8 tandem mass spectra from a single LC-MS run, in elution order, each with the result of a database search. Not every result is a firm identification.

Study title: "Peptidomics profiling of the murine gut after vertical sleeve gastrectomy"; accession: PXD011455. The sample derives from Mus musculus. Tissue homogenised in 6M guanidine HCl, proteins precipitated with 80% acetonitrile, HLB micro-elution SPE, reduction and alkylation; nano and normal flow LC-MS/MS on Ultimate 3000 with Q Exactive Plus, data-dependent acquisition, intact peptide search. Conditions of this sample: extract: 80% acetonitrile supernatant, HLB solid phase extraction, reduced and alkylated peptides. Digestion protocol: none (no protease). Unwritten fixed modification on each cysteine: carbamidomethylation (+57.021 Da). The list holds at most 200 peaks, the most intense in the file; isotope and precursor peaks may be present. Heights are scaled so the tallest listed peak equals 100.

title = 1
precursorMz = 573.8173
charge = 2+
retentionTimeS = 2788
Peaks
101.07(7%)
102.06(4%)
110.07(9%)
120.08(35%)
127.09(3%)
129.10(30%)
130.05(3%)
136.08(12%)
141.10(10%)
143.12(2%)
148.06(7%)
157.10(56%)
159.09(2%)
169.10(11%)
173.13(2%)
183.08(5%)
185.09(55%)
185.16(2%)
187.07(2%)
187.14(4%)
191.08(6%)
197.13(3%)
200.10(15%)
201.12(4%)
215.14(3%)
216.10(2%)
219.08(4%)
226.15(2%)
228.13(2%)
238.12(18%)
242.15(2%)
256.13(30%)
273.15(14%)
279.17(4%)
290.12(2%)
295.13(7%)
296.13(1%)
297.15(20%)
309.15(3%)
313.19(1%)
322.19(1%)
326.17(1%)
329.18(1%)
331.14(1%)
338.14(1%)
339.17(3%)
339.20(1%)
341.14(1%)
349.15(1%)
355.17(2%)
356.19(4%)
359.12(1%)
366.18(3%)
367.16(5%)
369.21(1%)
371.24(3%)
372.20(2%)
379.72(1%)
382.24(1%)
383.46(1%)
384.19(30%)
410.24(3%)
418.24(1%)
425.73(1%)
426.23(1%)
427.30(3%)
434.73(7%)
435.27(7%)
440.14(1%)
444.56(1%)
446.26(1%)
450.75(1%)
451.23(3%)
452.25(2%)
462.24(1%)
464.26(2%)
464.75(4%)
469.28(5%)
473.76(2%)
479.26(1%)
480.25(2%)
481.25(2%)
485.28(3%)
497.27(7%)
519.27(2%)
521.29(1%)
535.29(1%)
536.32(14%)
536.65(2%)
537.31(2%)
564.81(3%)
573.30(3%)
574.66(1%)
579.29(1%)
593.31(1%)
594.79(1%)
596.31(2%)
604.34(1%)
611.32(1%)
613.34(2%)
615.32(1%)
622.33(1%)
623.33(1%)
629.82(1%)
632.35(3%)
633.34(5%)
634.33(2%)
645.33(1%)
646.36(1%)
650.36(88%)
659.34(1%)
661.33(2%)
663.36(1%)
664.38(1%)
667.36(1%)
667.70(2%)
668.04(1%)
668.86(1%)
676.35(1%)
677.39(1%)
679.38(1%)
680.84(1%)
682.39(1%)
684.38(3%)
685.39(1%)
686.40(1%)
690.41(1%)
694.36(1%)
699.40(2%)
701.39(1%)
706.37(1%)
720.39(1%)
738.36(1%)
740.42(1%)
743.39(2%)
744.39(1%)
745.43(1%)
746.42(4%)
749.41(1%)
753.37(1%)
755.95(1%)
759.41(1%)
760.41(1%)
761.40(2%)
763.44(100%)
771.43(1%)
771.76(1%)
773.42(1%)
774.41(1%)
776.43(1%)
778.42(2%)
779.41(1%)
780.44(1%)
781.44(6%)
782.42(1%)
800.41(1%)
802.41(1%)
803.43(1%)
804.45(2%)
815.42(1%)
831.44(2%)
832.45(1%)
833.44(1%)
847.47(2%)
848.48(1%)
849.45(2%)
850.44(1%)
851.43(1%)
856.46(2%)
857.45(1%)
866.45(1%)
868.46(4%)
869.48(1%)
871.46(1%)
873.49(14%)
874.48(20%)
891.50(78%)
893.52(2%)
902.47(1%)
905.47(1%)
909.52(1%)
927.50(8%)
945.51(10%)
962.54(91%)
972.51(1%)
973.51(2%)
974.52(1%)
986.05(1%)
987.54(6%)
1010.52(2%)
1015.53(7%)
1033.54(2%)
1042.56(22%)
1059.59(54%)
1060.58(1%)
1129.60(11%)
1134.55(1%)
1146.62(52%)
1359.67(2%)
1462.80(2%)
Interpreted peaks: 279.17 y2 +FL, 435.27 y3 +R, 536.32 y4 +T, 650.36 y5 +N, 763.44 y6 +I, 891.50 y7 +Q, 446.26 y7^2+, 962.54 y8 +A, 1059.59 y9 +P, 185.09 b2 +SP, 256.13 b3 +A, 384.19 b4 +Q, 497.27 b5 +I, 611.32 b6 +N, 868.46 b8 +TR, 434.73 b8^2+, 1015.53 b9 +F, 418.24 y3-17, 632.35 y5-18, 633.34 y5-17, 745.43 y6-18, 746.42 y6-17, 873.49 y7-18, 874.48 y7-17, 945.51 y8-17, 1042.56 y9-17, 521.29 y9-18^2+, 238.12 b3-18, 366.18 b4-18, 367.16 b4-17, 479.26 b5-18, 480.25 b5-17, 850.44 b8-18, 851.43 b8-17, 425.73 b8-18^2+, 157.10 a2, 228.13 a3, 356.19 a4, 469.28 a5, 987.54 a9, 564.81 parent-18^2+, 1146.62 parent, 141.10 int. PA-28, 169.10 int. PA, 200.10 int. AQ, 216.10 int. NT, 242.15 int. QI, 297.15 int. PAQ, 313.19 int. AQI, 329.18 int. INT, 372.20 int. NTR, 410.24 int. PAQI, 485.28 int. INTR, 101.07 immonium Q, 120.08 immonium F
Suggested sequence: SPAQINTRFL
Probability correct: 99%

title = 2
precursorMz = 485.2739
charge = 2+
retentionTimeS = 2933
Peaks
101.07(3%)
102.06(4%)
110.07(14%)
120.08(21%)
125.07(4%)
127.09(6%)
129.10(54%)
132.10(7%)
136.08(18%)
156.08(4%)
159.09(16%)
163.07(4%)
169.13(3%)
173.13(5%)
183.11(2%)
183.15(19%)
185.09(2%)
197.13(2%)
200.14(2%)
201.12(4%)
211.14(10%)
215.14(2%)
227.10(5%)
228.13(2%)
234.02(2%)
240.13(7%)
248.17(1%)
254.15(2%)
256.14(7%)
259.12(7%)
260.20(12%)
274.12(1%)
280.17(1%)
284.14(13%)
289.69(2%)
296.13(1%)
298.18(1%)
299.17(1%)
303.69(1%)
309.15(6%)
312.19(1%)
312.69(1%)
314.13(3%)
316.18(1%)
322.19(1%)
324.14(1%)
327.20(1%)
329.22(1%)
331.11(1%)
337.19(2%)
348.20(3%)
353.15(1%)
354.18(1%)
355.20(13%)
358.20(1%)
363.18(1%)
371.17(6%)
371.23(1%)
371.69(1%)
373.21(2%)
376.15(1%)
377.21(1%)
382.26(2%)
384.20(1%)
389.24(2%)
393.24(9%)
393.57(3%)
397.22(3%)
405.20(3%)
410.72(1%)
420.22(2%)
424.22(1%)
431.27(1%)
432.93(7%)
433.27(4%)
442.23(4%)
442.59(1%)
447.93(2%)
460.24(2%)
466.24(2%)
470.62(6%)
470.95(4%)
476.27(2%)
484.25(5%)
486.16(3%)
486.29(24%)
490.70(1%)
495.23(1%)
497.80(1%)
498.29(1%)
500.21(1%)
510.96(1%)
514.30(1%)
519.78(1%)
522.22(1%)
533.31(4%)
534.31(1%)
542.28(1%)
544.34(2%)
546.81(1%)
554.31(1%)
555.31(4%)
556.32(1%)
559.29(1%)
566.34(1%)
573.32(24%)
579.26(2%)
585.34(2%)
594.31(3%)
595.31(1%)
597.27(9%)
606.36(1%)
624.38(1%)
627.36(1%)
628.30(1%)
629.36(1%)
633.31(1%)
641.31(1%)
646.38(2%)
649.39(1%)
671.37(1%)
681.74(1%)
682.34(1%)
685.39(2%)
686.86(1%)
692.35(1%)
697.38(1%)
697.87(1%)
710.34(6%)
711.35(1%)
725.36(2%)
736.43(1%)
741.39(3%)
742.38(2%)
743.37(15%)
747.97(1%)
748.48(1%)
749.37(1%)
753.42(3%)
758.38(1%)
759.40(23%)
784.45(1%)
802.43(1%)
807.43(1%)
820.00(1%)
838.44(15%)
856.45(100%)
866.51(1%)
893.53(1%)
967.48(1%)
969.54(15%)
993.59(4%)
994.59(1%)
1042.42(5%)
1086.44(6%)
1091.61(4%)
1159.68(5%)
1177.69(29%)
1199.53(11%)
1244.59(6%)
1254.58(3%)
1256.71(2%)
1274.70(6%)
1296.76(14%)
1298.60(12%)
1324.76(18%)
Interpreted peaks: 132.10 y1 +I, 260.20 y2 +K, 389.24 y3 +E, 573.32 y5 +SP, 759.40 y6 +W, 856.45 y7 +P, 211.14 b2 +LP, 397.22 b3 +W, 710.34 b6 +SPE, 838.44 b7 +K, 371.23 y3-18, 555.31 y5-18, 741.39 y6-18, 742.38 y6-17, 371.69 y6-17^2+, 420.22 y7-17^2+, 466.24 b4-18, 410.72 b7-18^2+, 183.15 a2, 476.27 parent-18^2+, 969.54 parent, 296.13 int. SPE-18, 314.13 int. SPE, 337.19 int. PEK-18, 355.20 int. PEK, 371.17 int. PWS, 500.21 int. WSPE, 597.27 int. PWSPE, 725.36 int. PWSPEK, 102.06 immonium E, 159.09 immonium W, 556.32 y5-18 iso1, 711.35 b6 iso1
Suggested sequence: LPWSPEKI
Probability correct: 90%

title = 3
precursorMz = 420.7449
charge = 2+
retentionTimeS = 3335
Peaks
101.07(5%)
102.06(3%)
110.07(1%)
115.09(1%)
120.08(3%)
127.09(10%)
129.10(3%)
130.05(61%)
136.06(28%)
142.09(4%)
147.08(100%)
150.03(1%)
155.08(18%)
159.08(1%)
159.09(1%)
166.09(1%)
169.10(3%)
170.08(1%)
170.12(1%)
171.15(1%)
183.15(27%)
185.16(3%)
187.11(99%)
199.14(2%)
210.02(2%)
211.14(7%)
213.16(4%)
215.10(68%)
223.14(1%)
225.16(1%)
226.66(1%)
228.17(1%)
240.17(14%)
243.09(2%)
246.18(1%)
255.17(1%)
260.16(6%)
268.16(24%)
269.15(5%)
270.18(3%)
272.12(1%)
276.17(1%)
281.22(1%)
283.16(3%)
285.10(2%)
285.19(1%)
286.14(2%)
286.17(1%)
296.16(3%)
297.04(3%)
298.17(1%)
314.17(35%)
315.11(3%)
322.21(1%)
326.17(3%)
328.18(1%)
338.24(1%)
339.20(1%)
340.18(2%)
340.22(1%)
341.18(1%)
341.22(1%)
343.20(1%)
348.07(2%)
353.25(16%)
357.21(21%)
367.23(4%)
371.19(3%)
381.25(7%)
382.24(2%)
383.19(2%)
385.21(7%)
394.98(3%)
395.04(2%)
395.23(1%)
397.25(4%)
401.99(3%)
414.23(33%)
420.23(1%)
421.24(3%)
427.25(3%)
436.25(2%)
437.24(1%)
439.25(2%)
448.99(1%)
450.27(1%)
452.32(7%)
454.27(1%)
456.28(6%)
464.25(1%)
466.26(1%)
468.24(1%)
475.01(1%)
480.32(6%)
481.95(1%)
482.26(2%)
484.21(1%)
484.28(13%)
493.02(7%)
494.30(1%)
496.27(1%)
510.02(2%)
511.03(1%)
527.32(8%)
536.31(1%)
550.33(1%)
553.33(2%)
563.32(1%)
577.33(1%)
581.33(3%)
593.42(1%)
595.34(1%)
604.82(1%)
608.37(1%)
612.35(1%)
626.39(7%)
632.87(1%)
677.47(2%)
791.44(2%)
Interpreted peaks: 147.08 y1 +Q, 260.16 y2 +I, 357.21 y3 +P, 414.23 y4 +G, 527.32 y5 +L, 626.39 y6 +V, 215.10 b2 +DV, 314.17 b3 +V, 427.25 b4 +L, 484.28 b5 +G, 581.33 b6 +P, 130.05 y1-17, 339.20 y3-18, 340.18 y3-17, 296.16 b3-18, 466.26 b5-18, 563.32 b6-18, 187.11 a2, 286.17 a3, 456.28 a5, 553.33 a6, 127.09 int. GP-28, 155.08 int. GP, 171.15 int. VV-28, 183.15 int. PI-28, 185.16 int. VL-28, 199.14 int. VV, 211.14 int. PI, 213.16 int. VL, 268.16 int. LGP, 270.18 int. VLG, 367.23 int. VLGP, 381.25 int. LGPI, 101.07 immonium Q
Suggested sequence: DVVLGPIQ
Probability correct: 95%

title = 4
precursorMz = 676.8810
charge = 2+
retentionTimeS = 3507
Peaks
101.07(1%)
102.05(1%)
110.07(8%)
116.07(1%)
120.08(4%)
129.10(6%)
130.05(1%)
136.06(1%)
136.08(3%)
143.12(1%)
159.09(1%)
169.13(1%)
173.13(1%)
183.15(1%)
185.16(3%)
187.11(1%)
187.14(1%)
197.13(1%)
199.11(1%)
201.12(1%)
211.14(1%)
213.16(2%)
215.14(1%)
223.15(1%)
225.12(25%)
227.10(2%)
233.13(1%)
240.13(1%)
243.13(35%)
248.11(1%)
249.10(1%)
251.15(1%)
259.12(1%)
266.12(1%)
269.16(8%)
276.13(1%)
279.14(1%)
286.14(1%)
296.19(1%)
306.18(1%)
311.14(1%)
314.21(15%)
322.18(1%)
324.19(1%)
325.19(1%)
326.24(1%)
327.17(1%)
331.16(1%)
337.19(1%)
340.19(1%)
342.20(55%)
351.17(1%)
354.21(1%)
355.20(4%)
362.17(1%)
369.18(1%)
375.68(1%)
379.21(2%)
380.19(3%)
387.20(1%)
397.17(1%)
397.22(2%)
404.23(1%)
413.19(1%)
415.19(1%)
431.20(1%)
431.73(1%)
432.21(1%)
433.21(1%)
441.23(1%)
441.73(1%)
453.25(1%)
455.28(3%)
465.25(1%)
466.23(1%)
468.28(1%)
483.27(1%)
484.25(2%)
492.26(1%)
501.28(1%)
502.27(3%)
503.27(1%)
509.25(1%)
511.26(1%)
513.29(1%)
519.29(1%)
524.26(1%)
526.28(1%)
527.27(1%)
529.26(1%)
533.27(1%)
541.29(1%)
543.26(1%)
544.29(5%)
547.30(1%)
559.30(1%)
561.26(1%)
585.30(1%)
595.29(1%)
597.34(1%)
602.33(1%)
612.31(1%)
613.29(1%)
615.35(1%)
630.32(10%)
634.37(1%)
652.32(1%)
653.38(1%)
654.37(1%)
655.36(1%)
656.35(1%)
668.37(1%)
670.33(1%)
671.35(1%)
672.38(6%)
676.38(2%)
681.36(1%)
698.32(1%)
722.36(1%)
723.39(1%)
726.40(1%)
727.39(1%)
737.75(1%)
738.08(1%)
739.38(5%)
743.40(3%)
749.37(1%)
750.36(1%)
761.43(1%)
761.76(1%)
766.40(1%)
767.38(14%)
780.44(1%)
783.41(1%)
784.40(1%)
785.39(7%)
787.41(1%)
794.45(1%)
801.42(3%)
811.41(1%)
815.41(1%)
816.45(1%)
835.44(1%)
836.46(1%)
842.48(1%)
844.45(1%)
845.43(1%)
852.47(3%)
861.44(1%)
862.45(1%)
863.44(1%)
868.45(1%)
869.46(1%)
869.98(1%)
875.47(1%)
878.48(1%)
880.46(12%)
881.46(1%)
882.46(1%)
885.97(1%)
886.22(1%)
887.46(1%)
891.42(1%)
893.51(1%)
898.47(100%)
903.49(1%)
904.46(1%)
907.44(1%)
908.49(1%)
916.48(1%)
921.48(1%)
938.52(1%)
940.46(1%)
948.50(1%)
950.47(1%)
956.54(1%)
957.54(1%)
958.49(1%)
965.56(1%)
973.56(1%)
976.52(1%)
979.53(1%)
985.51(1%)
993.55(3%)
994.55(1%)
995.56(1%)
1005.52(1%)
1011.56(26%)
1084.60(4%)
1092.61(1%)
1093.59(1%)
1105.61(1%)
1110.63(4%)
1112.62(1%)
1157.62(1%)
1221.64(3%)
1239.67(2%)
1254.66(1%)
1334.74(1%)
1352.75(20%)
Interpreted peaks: 269.16 y2 +HI, 397.22 y3 +Q, 544.29 y4 +F, 672.38 y5 +K, 801.42 y6 +E, 898.47 y7 +P, 1011.56 y8 +I, 1110.63 y9 +V, 130.05 b1 +(ac)-S, 243.13 b2 +L, 342.20 b3 +V, 455.28 b4 +I, 956.54 b8, 1084.60 b9 +Q, 251.15 y2-18, 379.21 y3-18, 380.19 y3-17, 526.28 y4-18, 783.41 y6-18, 784.40 y6-17, 880.46 y7-18, 993.55 y8-18, 1092.61 y9-18, 1093.59 y9-17, 547.30 y9-17^2+, 225.12 b2-18, 324.19 b3-18, 602.33 b10-18^2+, 102.05 a1, 215.14 a2, 314.21 a3, 1352.75 parent, 183.15 int. IP-28, 185.16 int. LV-28, 199.11 int. PE-28, 211.14 int. IP, 213.16 int. LV, 227.10 int. PE, 266.12 int. QH, 276.13 int. FQ, 326.24 int. LVI, 337.19 int. PEK-18, 340.19 int. IPE, 355.20 int. PEK, 404.23 int. KFQ, 413.19 int. FQH, 468.28 int. IPEK, 502.27 int. PEKF, 533.27 int. EKFQ, 541.29 int. KFQH, 630.32 int. PEKFQ, 767.38 int. PEKFQH, 110.07 immonium H, 120.08 immonium F, 503.27 int. PEKF iso1, 957.54 b8 iso1, 994.55 y8-18 iso1
Suggested sequence: (ac)-SLVIPEKFQHI
Probability correct: 99%

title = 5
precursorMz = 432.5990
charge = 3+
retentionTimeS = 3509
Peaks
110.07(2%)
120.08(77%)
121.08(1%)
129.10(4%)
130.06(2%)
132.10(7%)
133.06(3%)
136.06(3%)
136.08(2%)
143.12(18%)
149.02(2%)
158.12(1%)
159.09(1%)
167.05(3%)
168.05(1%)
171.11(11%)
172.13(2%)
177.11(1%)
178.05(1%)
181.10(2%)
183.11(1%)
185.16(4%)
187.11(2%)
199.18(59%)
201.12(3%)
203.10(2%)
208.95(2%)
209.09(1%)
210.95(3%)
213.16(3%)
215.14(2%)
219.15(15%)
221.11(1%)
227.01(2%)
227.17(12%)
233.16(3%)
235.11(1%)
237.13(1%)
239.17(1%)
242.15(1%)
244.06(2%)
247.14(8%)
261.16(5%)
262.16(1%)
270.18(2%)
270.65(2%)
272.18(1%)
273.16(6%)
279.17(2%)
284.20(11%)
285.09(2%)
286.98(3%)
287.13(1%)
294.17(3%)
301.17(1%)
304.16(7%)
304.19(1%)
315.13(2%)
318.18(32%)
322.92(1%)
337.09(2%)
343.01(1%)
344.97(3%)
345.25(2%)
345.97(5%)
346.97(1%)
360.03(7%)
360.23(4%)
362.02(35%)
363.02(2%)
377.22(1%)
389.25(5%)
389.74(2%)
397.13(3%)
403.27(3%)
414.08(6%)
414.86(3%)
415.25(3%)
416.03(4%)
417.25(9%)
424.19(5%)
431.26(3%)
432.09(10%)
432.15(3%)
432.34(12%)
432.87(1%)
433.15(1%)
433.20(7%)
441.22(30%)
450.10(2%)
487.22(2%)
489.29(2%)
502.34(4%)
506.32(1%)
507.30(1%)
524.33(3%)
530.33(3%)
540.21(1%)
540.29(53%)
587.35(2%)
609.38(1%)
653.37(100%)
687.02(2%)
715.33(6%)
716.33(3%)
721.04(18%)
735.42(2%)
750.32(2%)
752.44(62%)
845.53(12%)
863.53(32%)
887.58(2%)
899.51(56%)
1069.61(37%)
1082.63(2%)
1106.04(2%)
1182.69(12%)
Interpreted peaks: 304.16 y2 +RE, 441.22 y3 +H, 221.11 y3^2+, 540.29 y4 +V, 270.65 y4^2+, 653.37 y5 +L, 752.44 y6 +V, 899.51 y7 +F, 1069.61 y9 +GL, 1182.69 y10 +L, 227.17 b2 +LL, 284.20 b3 +G, 287.13 y2-17, 424.19 y3-17, 318.18 y5-18^2+, 735.42 y6-17, 199.18 a2, 143.12 int. LG-28, 171.11 int. LG, 185.16 int. VL-28, 213.16 int. VL, 219.15 int. FV-28, 233.16 int. LF-28, 237.13 int. VH, 247.14 int. FV, 261.16 int. LF, 294.17 int. HR, 360.23 int. LFV, 417.25 int. GLFV, 431.26 int. LGLF, 506.32 int. LVHR, 110.07 immonium H, 120.08 immonium F, 121.08 immonium F iso1, 262.16 int. LF iso1
Suggested sequence: LLGLFVLVHRE
Probability correct: 99%

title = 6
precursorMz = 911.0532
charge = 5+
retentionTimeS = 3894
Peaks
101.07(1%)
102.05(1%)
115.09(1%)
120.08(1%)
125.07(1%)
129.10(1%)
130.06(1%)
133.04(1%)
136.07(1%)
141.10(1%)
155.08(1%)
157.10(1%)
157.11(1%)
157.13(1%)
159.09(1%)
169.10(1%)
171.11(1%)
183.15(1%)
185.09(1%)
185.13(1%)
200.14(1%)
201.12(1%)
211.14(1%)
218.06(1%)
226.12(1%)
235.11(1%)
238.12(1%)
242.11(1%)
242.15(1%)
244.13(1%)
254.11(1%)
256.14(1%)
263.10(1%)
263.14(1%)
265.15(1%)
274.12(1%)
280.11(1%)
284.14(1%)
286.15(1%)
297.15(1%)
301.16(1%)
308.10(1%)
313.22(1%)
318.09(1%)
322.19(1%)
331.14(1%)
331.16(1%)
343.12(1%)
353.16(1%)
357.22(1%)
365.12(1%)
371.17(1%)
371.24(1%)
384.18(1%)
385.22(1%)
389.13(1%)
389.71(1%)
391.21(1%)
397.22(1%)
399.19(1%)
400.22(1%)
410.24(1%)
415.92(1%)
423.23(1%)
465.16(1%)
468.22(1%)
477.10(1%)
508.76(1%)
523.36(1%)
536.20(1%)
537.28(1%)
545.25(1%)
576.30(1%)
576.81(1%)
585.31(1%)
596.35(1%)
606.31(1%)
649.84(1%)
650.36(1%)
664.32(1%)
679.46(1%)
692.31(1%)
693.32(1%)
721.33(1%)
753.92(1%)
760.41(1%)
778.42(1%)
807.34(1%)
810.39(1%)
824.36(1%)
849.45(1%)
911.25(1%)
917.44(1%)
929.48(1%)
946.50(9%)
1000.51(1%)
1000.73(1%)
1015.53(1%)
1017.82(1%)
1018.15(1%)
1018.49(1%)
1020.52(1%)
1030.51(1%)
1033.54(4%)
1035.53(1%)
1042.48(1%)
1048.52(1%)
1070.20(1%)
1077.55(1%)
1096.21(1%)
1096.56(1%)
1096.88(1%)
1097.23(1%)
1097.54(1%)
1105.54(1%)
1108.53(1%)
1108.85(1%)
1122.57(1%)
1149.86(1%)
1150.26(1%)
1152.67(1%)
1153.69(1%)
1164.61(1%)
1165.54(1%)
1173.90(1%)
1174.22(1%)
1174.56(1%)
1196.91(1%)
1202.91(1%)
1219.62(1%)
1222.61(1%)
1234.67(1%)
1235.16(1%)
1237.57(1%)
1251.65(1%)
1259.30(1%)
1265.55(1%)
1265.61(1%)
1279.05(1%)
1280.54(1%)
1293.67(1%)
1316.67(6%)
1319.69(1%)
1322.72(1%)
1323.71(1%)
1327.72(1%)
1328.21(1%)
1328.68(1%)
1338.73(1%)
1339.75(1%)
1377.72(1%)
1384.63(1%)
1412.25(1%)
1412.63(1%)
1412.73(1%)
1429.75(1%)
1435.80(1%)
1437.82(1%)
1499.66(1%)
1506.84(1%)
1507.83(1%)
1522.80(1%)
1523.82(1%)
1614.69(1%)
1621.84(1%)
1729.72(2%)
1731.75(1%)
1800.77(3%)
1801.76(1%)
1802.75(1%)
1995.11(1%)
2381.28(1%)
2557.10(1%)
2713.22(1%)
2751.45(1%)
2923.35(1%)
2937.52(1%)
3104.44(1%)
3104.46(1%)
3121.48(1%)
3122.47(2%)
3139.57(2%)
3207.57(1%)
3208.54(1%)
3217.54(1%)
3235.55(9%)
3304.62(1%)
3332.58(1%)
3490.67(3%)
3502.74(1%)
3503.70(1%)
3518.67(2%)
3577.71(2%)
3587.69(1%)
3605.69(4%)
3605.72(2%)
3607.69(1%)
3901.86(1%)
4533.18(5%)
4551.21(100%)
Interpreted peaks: none
Suggested sequence: no confident match

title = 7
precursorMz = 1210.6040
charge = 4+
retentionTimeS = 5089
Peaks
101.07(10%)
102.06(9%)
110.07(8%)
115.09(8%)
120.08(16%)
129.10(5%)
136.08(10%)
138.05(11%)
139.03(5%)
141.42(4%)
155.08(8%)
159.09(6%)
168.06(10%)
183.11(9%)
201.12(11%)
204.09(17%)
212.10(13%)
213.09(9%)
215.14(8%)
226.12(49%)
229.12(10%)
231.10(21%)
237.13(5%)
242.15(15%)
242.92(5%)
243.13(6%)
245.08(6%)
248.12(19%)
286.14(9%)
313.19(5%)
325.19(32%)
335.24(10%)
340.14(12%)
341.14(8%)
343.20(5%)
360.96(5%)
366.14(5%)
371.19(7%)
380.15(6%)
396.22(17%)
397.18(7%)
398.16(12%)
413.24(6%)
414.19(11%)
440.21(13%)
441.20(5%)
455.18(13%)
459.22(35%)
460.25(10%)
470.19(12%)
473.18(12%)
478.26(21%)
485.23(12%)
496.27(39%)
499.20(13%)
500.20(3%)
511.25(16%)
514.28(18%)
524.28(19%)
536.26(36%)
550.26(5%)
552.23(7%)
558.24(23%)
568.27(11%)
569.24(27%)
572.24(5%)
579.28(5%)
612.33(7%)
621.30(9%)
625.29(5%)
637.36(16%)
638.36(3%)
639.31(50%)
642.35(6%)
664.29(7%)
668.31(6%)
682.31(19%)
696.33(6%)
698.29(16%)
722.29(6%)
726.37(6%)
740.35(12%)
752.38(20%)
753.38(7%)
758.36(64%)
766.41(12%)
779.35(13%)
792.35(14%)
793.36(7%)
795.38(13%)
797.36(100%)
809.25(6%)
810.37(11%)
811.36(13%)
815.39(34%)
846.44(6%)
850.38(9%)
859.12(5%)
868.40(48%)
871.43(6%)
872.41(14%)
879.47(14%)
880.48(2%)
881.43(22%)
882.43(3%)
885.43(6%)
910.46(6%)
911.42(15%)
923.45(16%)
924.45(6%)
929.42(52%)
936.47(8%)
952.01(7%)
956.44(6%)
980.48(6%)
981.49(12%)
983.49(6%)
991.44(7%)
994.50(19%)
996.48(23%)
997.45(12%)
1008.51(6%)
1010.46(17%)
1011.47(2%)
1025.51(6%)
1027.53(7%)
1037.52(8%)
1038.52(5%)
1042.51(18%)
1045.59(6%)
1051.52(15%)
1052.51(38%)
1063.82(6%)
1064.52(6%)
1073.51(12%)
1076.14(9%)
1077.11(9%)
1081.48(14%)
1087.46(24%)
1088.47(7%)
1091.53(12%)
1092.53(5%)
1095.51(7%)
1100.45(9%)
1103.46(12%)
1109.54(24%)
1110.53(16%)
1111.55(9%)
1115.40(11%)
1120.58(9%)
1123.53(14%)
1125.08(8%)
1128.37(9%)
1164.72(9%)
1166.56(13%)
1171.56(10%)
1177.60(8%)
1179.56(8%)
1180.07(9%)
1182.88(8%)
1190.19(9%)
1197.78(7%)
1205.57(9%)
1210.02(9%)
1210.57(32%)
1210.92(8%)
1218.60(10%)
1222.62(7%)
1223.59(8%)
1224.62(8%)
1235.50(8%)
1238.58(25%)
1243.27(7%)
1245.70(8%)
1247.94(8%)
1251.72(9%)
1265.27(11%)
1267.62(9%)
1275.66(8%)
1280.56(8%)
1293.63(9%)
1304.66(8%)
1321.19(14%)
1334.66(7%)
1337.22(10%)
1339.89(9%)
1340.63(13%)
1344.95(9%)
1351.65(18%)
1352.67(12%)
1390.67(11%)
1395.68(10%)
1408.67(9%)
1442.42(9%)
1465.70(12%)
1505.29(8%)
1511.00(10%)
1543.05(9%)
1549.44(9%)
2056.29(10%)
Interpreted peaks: none
Suggested sequence: unidentified

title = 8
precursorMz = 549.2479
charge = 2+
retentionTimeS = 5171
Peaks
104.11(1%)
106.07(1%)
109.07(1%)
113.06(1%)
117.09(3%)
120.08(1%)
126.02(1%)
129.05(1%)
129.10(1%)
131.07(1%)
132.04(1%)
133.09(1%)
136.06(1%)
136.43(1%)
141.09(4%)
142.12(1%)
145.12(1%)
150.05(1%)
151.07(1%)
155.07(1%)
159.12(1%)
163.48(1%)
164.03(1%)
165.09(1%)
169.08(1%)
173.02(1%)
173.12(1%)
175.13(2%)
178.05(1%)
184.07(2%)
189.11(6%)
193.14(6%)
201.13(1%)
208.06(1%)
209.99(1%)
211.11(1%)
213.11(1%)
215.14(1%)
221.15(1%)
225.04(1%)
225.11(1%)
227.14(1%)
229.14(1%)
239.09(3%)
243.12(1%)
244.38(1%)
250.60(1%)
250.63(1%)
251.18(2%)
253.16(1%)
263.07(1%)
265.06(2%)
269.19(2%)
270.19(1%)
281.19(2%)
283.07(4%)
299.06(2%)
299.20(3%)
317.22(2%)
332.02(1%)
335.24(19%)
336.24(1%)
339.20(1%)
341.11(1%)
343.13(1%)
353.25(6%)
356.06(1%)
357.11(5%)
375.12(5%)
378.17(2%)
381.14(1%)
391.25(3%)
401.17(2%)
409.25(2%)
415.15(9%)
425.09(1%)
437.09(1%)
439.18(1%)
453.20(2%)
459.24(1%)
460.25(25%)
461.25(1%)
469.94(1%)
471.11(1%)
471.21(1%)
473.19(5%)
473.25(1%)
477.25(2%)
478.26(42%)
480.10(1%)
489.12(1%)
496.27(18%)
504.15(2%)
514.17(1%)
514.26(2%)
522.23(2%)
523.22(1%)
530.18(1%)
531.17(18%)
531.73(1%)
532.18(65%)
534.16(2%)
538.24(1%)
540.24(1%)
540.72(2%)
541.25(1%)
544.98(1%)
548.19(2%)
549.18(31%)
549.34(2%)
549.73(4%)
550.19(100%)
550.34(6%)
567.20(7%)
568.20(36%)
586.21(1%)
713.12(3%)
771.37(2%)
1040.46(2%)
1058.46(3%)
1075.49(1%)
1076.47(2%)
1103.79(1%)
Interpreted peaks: none
Suggested sequence: no peptide assigned